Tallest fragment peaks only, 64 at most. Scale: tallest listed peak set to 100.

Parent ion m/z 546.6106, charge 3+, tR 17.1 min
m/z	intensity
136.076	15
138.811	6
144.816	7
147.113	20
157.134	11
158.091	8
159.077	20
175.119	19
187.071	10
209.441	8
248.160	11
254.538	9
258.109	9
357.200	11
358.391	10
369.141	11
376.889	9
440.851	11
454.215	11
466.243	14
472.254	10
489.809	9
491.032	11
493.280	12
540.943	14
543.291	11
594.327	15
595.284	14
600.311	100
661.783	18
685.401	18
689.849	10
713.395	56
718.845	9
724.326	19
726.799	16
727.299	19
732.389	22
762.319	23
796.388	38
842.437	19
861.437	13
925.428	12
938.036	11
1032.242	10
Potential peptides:
1. LRSDAGLESDTAM(ox)KK (0.99)
Molecular formula: C66H116N20O26S
Observed mass: 1636.810 Da
Order not fixed by the main ion series: L1-D4, S9-D10, A12-K14
Matched peaks: 147.11 -> y1; 493.28 -> y4; 594.33 -> y5; 796.39 -> y7; 925.43 -> y8; 472.25 -> b4; 543.29 -> b5; 600.31 -> b6; 713.40 -> b7; 357.20 -> b7++; 842.44 -> b8; 732.39 -> y7-CH4SO; 861.44 -> y8-CH4SO; 454.22 -> y8-H2O++; 685.40 -> a7; 159.08 -> internal DA-CO; 187.07 -> internal DA

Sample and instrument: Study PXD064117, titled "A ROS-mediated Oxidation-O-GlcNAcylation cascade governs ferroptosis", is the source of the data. The biological material was derived from Homo sapiens. The sample: material: gel band of OGT protein; extract: SDS-PAGE in-gel trypsin digest. Digestion enzyme: trypsin. Instrument = Orbitrap Fusion Lumos; fragmentation = HCD.